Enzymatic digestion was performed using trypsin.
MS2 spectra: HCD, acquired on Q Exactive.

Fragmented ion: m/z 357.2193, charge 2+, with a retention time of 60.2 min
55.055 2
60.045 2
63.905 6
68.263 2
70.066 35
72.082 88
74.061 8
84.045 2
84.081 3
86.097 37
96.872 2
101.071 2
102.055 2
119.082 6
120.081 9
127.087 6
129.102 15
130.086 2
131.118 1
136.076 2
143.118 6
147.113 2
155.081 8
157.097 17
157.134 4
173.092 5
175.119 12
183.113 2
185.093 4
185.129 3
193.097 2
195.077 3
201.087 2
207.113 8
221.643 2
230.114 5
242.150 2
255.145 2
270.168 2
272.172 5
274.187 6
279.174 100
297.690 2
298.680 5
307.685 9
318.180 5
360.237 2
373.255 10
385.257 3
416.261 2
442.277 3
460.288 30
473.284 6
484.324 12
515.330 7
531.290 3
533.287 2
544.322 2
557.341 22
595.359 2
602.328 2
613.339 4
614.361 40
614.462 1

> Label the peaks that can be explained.
60.045 -> imm S; 70.066 -> imm P; 72.082 -> imm V; 127.087 -> GP-CO internal; 129.102 -> a2; 155.081 -> GP internal; 157.097 -> b2; 175.119 -> y1; 185.093 -> PS internal; 221.643 -> y4-H2O^2+; 270.168 -> y5-H2O^2+; 274.187 -> y2; 279.174 -> y5^2+; 298.680 -> y6-H2O^2+; 307.685 -> y6^2+; 373.255 -> y3; 442.277 -> y4-H2O; 460.288 -> y4; 557.341 -> y5; 614.361 -> y6

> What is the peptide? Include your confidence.
1. VGPSVVR - 99%

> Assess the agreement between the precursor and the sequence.
Expected m/z 357.2189; deviation +1.2 ppm.

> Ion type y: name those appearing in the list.
y1, y2, y3, y4, y5 and y6.

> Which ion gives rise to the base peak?
The signal at m/z 279.174 is annotated y5^2+: the last 5 residues (PSVVR), charge 2+.